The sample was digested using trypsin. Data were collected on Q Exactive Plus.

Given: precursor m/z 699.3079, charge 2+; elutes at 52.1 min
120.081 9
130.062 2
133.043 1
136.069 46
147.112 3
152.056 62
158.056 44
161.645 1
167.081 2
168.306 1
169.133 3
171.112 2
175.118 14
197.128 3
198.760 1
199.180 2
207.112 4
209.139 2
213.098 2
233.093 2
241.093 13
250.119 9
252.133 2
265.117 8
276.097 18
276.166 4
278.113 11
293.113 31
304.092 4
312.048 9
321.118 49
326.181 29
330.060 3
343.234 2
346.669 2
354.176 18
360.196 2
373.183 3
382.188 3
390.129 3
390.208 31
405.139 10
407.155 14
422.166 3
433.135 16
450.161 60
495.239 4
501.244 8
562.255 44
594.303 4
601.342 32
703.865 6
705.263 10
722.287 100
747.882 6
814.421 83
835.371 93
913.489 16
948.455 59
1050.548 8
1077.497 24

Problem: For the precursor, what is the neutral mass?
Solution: The expression (m/z − 1.00728) × 2 evaluates to 1396.601 Da.

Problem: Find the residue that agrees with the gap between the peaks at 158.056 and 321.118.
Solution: Between the peaks lies a gap of 163.062, matching tyrosine (Y), for which the residue mass is 163.063.

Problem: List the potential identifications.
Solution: (carb)-NYELLC(cam)GDNTR
Reliability: probable

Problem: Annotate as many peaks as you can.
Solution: y1 at 175.118; y2 at 276.166; y3 at 390.208; y5 at 562.255; y6 at 722.287; y7 at 835.371; y8 at 948.455; y9 at 1077.497; b1 at 158.056; b2 at 321.118; b3 at 450.161; y3-NH3 at 373.183; y6-NH3 at 705.263; b2-NH3 at 304.092; b3-NH3 at 433.135; a1 at 130.062; a3 at 422.166; YE-CO internal at 265.117; YE internal at 293.113; immonium C(cam) at 133.043

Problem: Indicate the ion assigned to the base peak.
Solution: For m/z 722.287, the assignment is y6: the last 6 residues (CGDNTR), charge 1+.

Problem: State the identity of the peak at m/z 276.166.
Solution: m/z 276.166 = y2; the last 2 residues (TR), charge 1+.

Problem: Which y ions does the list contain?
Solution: y1, y2, y3, y5, y6, y7, y8 and y9.

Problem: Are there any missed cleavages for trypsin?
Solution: No missed sites.